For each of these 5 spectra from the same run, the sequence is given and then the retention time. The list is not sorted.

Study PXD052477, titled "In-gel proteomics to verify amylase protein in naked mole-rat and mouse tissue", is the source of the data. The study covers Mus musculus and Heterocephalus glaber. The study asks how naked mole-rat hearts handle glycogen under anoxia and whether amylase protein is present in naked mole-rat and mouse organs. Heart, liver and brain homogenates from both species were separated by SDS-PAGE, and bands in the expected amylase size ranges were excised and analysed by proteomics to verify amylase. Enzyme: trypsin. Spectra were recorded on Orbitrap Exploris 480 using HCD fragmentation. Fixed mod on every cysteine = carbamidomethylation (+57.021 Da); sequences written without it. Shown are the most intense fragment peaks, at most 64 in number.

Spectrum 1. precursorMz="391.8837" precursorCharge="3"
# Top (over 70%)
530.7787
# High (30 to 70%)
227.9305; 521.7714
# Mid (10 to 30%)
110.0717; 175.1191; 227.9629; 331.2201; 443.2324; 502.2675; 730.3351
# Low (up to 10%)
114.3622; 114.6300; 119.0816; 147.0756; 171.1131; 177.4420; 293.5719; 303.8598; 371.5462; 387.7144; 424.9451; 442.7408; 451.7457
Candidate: LGTQAEKDRR
Confidence: 0.99
Explained peaks:
y1+: 175.1191
y2+: 331.2201
y6++: 387.7144
y7++: 451.7457
y8++: 502.2675
y9++: 530.7787
b2+: 171.1131
y7-H2O++: 442.7408
y7-NH3++: 443.2324
y9-H2O++: 521.7714
RT (min): 7.0

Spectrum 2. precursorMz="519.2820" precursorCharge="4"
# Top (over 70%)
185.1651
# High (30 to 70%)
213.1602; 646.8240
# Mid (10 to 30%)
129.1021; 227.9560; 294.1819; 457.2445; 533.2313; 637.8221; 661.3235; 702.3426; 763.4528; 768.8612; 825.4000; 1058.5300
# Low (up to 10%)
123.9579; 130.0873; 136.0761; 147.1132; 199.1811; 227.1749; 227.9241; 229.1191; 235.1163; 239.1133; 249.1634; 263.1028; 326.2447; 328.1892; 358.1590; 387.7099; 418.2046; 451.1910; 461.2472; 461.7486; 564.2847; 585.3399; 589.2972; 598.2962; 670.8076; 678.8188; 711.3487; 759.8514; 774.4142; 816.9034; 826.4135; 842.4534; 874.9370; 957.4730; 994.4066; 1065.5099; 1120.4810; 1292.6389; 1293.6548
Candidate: VLLVIDEPHTDWAKYFK
Confidence: 0.99
Explained peaks:
y1+: 147.1132
y2+: 294.1819
y3+: 457.2445
y4+: 585.3399
y6+: 842.4534
y7+: 957.4730
y8+: 1058.5300
y9++: 598.2962
y10+: 1292.6389
y10++: 646.8240
y11++: 711.3487
y12++: 768.8612
y13++: 825.4000
y14++: 874.9370
b2+: 213.1602
b3+: 326.2447
y1-H2O+: 129.1021
y1-NH3+: 130.0873
y9-H2O++: 589.2972
y10-H2O++: 637.8221
y11-H2O++: 702.3426
y12-H2O++: 759.8514
a2+: 185.1651
internal LL-CO: 199.1811
internal LL: 227.1749
internal ID: 229.1191
internal HT: 239.1133
internal VID: 328.1892
internal IDE: 358.1590
internal PHTD: 451.1910
immonium Y: 136.0761
RT (min): 47.0

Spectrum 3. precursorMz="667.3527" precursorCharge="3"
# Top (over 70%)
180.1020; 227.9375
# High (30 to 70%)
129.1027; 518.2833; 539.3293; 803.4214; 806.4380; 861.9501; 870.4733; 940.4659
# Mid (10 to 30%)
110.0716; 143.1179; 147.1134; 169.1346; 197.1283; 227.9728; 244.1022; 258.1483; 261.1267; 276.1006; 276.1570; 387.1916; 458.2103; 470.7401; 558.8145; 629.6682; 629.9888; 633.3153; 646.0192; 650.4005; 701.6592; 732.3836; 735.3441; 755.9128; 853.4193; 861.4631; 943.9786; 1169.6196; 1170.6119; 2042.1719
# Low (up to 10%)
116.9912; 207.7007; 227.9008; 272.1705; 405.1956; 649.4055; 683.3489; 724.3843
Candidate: IM[Oxidation]QTVEITKHAVDIEEK
Confidence: 0.99
Explained peaks:
y1+: 147.1134
y2+: 276.1570
y3+: 405.1956
y4+: 518.2833
y5+: 633.3153
y6+: 732.3836
y7+: 803.4214
y8+: 940.4659
y8++: 470.7401
y10+: 1169.6196
y13++: 755.9128
y14++: 806.4380
y15++: 870.4733
y16++: 943.9786
b2+: 261.1267
y1-H2O+: 129.1027
y2-H2O+: 258.1483
y3-H2O+: 387.1916
y15-H2O++: 861.4631
y15-NH3++: 861.9501
b2-CH4SO+: 197.1283
prec-CH4SO+++: 646.0192
internal M[Oxidation]Q: 276.1006
immonium H: 110.0716
RT (min): 31.8

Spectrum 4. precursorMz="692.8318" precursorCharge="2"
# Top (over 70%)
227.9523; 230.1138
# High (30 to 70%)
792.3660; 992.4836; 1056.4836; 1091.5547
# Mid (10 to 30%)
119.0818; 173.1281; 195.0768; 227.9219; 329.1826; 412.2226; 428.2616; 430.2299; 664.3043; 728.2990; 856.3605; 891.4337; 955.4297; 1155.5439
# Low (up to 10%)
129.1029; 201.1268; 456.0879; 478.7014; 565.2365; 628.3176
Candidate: TQVTVQYM[Oxidation]QDR
Confidence: 0.99
Explained peaks:
y4+: 565.2365
y5+: 728.2990
y6+: 856.3605
y7+: 955.4297
y8+: 1056.4836
y9+: 1155.5439
b2+: 230.1138
b3+: 329.1826
b4+: 430.2299
y5-CH4SO+: 664.3043
y6-CH4SO+: 792.3660
y7-CH4SO+: 891.4337
y8-CH4SO+: 992.4836
y9-CH4SO+: 1091.5547
b4-H2O+: 412.2226
RT (min): 22.5

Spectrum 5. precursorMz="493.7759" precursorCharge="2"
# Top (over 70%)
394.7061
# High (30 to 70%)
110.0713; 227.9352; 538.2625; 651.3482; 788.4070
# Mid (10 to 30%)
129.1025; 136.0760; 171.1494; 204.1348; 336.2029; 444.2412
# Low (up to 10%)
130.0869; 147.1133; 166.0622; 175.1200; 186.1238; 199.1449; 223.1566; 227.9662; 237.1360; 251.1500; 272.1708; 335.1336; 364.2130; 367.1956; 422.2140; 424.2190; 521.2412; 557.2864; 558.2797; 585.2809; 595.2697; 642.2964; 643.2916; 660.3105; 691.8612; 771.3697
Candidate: VVHINGYGK
Confidence: 0.99
Explained peaks:
y1+: 147.1133
y2+: 204.1348
y3+: 367.1956
y4+: 424.2190
y5+: 538.2625
y6+: 651.3482
y7+: 788.4070
y7++: 394.7061
y8++: 444.2412
b2+: 199.1449
b3+: 336.2029
y1-H2O+: 129.1025
y1-NH3+: 130.0869
y2-H2O+: 186.1238
y5-NH3+: 521.2412
a2+: 171.1494
internal HI-CO: 223.1566
internal VH: 237.1360
internal HI: 251.1500
internal NGY: 335.1336
internal HING: 422.2140
immonium H: 110.0713
immonium Y: 136.0760
RT (min): 19.8